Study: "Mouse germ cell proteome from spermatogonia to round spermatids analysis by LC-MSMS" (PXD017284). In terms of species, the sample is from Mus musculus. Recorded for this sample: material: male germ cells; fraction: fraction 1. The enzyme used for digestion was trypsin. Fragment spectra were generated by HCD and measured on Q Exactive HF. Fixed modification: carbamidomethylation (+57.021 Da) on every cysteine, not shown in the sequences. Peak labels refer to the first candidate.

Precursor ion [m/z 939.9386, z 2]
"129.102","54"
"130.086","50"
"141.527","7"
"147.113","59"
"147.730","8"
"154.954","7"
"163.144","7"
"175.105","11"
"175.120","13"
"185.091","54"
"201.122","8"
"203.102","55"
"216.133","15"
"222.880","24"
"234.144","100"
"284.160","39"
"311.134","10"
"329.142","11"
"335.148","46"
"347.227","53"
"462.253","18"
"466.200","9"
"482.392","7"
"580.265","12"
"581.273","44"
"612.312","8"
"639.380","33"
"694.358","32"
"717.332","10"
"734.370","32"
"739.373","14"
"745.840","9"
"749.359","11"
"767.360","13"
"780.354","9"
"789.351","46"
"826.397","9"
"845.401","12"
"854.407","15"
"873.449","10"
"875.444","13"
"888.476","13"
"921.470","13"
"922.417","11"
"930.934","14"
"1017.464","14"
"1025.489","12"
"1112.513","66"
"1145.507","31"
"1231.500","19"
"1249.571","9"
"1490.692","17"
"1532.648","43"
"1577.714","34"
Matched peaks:
ion	m/z
y1	147.113
y2	234.144
y3	347.227
y4	462.253
y7	734.370
y9	1025.489
y10	1112.513
y11	1249.571
y13^2+	717.332
y14	1490.692
y14^2+	745.840
y15	1577.714
y15^2+	789.351
b2	203.102
b8	767.360
b9	854.407
b10	1017.464
b11	1145.507
b15	1532.648
y1-H2O	129.102
y1-NH3	130.086
y2-H2O	216.133
y8-NH3	845.401
y15-H2O^2+	780.354
b2-H2O	185.091
b3-H2O	284.160
b8-H2O	749.359
a2	175.105
a8	739.373
a9	826.397
precursor-H2O^2+	930.934
TV internal	201.122
SGPS internal	329.142
Candidates:
1. TTVSGPSHSYQGSQDLSK: very strong
Mods: none; Chemical formula: C78H123N23O31; Calculated monoisotopic mass: 1877.8755 Da; Share of listed intensity explained: 73%; Cleavages seen: 13 of 17; Protein match: Dehydrogenase/reductase SDR family member 13 (Dhrs13, Q5SS80); Location: 345-362; Taxon: Mus musculus; Order not fixed by the main ion series: P6-S7, G12-Q14